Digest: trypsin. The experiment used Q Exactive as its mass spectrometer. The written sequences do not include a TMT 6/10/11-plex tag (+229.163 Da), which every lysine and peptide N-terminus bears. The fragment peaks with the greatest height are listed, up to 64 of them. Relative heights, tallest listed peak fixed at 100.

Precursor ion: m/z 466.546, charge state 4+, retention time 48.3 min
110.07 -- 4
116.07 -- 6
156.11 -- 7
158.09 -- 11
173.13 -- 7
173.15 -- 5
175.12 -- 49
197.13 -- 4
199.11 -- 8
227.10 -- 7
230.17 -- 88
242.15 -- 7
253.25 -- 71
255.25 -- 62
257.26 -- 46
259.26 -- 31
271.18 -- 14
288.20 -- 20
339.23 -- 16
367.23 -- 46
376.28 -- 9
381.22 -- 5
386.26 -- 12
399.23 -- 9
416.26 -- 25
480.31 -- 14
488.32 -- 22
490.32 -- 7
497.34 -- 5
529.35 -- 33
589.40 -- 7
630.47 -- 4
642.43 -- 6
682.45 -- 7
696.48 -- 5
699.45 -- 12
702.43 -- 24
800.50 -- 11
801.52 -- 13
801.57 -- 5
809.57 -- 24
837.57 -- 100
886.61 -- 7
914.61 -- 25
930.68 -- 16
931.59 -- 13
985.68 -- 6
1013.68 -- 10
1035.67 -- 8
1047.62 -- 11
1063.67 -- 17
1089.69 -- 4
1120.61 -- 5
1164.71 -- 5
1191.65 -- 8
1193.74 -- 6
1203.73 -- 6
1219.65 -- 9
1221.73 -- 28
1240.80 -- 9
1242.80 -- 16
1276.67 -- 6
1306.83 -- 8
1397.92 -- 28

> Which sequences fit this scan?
{"HLKPETGLLQLR": "high"}

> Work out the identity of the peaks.
175.12 is y1 | 288.20 is y2 | 416.26 is y3 | 529.35 is y4 | 642.43 is y5 | 699.45 is y6 | 800.50 is y7 | 367.23 is b1 | 480.31 is b2 | 837.57 is b3 | 1063.67 is b5 | 1164.71 is b6 | 1221.73 is b7 | 158.09 is y1-17 | 271.18 is y2-17 | 399.23 is y3-17 | 1203.73 is b7-18 | 339.23 is a1 | 809.57 is a3 | 1035.67 is a5 | 1193.74 is a7 | 199.11 is PE-28 internal | 227.10 is PE internal | 242.15 is LQ internal | 110.07 is immonium H | 230.17 is tag ion

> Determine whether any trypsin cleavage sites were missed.
It has none.

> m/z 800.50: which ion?
The signal at m/z 800.50 corresponds to y7, namely the last 7 residues (TGLLQLR), charge 1+.

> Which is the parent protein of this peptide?
3-isopropylmalate dehydrogenase (KIW84_058357, A0A9D5AM99, Pisum sativum), residues 126 to 137.

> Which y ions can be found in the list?
y1, y2, y3, y4, y5, y6 and y7.